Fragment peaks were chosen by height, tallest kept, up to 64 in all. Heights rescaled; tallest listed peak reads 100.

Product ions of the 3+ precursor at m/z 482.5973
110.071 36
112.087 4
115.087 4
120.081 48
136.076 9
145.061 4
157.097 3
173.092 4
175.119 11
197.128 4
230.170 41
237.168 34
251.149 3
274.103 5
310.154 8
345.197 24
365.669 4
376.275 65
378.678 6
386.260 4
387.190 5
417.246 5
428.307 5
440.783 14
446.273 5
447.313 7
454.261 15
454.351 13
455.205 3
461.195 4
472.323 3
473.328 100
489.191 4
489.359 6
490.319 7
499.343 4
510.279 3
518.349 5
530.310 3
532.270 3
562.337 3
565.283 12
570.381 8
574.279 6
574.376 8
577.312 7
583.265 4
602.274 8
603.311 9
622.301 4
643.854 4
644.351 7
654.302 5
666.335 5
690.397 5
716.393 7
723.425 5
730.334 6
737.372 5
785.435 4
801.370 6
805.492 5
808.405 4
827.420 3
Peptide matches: {"FGM(ox)HLQAATPK(tmt)": 0.90, "FGMH(ox)LQAATPK(tmt)": 0.05}
Modified residues: oxidation on M3 and a TMT 6/10/11-plex tag on K11 | Molecular formula: C62[13C]4H105N16[15N]O17S | Calculated mass: 1444.7700 Da | Precursor mass error: +0.1 ppm | Explained intensity: 58% | From protein: Ornithine transcarbamylase, mitochondrial (Otc, P11725) | Protein positions: 211-221 | Measured neutral mass: 1444.770 Da | Residues whose order the peaks leave open: F1-H4
Marked peaks (top candidate): 376.275 = y1 +K(tmt), 473.328 = y2 +P, 237.168 = y2^2+, 574.376 = y3 +T, 489.191 = b4, 602.274 = b5 +L, 730.334 = b6 +Q, 365.669 = b6^2+, 801.370 = b7 +A, 666.335 = b6-CH4SO, 737.372 = b7-CH4SO, 808.405 = b8-CH4SO, 461.195 = a4, 574.279 = a5, 173.092 = internal-AT, 251.149 = internal-HL, 455.205 = internal-GM(ox)HL, 110.071 = immonium H, 120.081 = immonium F, 230.170 = intact tag

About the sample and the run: The sample was sourced from Mus musculus. Conditions of this sample: strain: C57BL/6N; sex: male and female mixed in TMT set. Digestion: trypsin. For these measurements the instrument was Orbitrap Exploris 240 and fragmentation was done by HCD.